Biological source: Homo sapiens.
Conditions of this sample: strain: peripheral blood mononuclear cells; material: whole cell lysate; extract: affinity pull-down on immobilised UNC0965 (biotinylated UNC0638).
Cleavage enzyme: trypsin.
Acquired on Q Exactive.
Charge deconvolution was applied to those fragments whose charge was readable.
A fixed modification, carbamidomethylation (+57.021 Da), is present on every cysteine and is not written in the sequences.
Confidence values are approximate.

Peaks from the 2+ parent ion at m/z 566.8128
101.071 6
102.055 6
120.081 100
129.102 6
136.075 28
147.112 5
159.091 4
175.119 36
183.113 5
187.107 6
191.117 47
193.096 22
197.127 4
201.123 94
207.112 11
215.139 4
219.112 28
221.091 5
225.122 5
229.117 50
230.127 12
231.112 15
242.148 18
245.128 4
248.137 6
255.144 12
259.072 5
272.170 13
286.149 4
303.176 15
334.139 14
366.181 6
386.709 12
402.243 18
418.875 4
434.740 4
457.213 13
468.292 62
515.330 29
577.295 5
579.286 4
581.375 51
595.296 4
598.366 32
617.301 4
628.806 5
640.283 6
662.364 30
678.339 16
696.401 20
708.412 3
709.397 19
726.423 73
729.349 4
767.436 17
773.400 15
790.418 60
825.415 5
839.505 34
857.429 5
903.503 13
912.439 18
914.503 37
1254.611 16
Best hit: AFFADIPVPR
Reliability: 0.80
Could also be: TQIQRYAPR, probability 0.15
Ions assigned, taking the likeliest candidate:
  175.12 y1
  272.17 y2
  468.29 y4
  581.38 y5
  696.40 y6
  767.44 y7
  914.50 y8
  219.11 b2
  366.18 b3
  255.14 y2-NH3
  191.12 a2
  334.14 int(FAD)
  120.08 imm. F